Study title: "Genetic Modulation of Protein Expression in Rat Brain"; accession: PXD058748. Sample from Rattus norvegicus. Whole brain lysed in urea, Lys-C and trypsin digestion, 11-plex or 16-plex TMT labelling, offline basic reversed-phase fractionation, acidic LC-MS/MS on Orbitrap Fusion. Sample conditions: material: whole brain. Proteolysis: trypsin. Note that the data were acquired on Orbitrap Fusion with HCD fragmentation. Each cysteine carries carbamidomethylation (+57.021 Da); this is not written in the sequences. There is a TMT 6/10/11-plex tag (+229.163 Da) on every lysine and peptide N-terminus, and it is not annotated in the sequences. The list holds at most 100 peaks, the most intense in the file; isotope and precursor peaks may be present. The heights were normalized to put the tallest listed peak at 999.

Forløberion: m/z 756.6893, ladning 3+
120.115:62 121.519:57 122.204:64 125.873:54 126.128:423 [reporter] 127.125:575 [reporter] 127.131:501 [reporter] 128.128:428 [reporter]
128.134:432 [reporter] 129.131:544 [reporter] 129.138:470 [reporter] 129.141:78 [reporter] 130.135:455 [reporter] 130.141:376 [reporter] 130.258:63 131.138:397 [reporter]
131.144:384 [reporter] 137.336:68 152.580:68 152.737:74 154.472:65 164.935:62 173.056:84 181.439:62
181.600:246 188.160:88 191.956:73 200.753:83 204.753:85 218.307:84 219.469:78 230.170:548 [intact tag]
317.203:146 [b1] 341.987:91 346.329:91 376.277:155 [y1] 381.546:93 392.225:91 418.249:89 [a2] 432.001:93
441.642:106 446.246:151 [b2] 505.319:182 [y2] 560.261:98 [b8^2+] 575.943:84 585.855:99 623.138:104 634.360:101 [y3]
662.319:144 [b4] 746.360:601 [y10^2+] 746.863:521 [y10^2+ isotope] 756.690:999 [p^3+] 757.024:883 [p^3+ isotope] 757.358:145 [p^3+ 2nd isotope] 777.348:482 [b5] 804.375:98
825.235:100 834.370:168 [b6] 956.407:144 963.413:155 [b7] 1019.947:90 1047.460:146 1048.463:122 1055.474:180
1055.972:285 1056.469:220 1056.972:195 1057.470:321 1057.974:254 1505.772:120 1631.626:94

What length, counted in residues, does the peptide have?
15 residues.

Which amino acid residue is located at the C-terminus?
K, that is, lysine.

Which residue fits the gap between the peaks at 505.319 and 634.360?
It works out to 129.041, which fits glutamate (E) (residue mass 129.043).

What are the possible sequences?
SESEDGEREQEEEEK
Chance of being right: 0.99

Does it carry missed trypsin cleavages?
Yes, 1: after R8.

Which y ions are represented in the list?
y1, y2, y3 and y10.